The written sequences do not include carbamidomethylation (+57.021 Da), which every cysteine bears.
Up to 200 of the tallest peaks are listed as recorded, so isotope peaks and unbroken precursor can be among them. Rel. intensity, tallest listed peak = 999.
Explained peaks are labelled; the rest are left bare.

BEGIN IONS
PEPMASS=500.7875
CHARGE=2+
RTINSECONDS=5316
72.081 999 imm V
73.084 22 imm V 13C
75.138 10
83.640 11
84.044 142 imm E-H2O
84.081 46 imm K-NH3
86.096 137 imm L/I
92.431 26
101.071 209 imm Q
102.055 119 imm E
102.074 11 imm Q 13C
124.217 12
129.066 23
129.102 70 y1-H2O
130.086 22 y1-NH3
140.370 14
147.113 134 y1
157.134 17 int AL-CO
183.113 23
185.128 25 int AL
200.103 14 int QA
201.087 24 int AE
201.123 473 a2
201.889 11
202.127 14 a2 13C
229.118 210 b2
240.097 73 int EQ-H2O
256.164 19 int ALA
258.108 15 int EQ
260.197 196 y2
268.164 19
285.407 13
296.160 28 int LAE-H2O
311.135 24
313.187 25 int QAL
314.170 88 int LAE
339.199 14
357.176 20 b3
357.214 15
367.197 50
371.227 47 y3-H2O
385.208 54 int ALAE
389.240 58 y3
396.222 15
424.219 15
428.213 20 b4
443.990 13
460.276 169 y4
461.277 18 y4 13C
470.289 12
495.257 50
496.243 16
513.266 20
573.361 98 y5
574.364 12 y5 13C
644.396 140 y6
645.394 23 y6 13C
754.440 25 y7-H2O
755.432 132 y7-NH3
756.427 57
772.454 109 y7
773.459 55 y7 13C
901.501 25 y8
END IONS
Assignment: VEQALAELK - secure, 99%
PTMs: none; Monoisotopic mass: 999.5601 Da; Precursor mass error: +0.4 ppm; Explained intensity: 90%; Observed mass: 999.560 Da; Order not shown by the fragments: none

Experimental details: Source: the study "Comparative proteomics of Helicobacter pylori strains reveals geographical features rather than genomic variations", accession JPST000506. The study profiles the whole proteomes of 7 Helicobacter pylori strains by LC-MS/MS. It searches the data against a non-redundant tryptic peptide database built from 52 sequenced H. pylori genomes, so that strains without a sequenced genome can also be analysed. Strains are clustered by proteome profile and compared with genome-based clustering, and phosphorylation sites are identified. Recorded for this sample: organism: Helicobacter pylori. Proteolysis was carried out with trypsin.